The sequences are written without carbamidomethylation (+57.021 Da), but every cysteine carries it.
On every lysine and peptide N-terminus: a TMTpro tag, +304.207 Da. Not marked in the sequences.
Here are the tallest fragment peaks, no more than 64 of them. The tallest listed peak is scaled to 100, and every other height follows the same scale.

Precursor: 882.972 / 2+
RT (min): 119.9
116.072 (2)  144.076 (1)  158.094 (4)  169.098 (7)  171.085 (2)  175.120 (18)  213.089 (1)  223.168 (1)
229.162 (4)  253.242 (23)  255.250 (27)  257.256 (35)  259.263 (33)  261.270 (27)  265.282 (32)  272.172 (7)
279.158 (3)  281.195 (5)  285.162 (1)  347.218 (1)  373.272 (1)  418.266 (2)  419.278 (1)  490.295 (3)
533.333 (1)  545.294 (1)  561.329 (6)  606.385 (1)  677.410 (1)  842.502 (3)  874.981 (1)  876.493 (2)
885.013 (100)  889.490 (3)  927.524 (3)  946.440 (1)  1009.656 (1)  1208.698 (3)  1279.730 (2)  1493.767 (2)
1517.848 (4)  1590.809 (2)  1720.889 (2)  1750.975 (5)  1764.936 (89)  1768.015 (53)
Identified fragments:
- 158.094: y1-NH3
- 175.120: y1
- 272.172: y2
- 606.385: b3
- 677.410: b4
- 889.490: b6
- 1493.767: b12
- 1590.809: b13
- 1764.936: p
Interpretation: LSTAPDLTAFGDPR
Estimated probability: 90%
Mods: only the fixed ones | Calculated mass: 1763.9379 Da | Share of listed intensity explained: 24% | Bond coverage: 5 of 13 | Precursor neutral mass: 1763.929 Da | Order not fixed by the main ion series: L1-T3, P5-D6, L7-D12

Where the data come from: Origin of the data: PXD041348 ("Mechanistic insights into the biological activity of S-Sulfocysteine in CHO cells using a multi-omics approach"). The sample was sourced from Cricetulus griseus. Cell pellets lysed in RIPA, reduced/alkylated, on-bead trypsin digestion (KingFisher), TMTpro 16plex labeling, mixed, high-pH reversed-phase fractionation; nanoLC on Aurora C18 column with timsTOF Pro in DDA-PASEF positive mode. The sample: run type: fraction series; strain: CHO-K1 GS; material: cells; extract: tryptic peptides, high pH reversed-phase fraction; fraction: fraction 3. Cleaved with trypsin. Note that the instrument was timsTOF Pro.